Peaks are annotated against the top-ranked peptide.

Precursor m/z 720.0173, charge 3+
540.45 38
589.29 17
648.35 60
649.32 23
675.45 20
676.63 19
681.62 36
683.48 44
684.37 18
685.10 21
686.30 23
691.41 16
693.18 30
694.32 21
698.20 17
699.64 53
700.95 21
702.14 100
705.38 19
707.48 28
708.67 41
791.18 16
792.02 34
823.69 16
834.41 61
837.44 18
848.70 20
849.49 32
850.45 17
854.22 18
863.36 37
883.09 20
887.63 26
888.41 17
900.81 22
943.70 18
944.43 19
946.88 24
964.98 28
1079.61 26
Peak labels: no ion series assigned
Best hit: unassigned

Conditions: Derived from Mus musculus. The protease here was trypsin. Spectra were acquired by CID fragmentation; the instrument was LTQ Orbitrap Elite. Fragment m/z values are accurate only to about 0.5.